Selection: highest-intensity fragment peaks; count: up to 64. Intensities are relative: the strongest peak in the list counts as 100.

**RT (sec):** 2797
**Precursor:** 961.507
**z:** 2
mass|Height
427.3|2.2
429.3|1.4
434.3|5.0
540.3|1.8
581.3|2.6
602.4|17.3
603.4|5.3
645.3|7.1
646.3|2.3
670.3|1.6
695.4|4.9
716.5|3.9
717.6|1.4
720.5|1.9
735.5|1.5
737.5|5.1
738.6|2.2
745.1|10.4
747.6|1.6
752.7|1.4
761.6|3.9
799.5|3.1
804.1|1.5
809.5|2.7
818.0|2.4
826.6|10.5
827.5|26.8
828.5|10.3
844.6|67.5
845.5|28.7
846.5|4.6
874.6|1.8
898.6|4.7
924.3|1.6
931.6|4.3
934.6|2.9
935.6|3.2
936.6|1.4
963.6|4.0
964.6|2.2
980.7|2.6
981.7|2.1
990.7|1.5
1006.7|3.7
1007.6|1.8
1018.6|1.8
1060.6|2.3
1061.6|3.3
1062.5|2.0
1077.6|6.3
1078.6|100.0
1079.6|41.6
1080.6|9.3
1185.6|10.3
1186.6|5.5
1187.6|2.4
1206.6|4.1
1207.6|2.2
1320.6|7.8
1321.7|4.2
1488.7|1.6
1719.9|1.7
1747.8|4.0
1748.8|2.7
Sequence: [+304.2054]-EFRPEDQPW[+31.9898]LLR, probability 85%
PTMs: an iTRAQ 8-plex tag on the N-terminus and dioxidation on W9; Calculated monoisotopic mass: 1921.0001 Da; Bonds covered: 8 of 11
Fragment assignments:
  716.5 y5
  844.6 y6
  1185.6 y9
  745.1 y11++
  434.3 b1
  581.3 b2
  737.5 b3
  963.6 b5
  1078.6 b6
  1206.6 b7
  818.0 b10++
  1747.8 b11
  602.4 y4-NH3
  826.6 y6-H2O
  827.5 y6-NH3
  1060.6 b6-H2O
  1061.6 b6-NH3
  935.6 a5
  603.4 y4-NH3 iso1
  717.6 y5 iso1
  738.6 b3 iso1
  828.5 y6-NH3 iso1
  845.5 y6 iso1
  964.6 b5 iso1
  1062.5 b6-NH3 iso1
  1079.6 b6 iso1
  1186.6 y9 iso1
  1207.6 b7 iso1
  1748.8 b11 iso1

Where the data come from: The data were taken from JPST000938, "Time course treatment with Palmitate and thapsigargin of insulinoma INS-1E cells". This one is from Rattus rattus. Sample details: material: INS-1E insulinoma cells; strain: INS-1E. Proteins were subjected to digestion with trypsin. Acquired on LTQ Orbitrap Velos with CID. The fragment scans are low resolution (about ±0.5 m/z).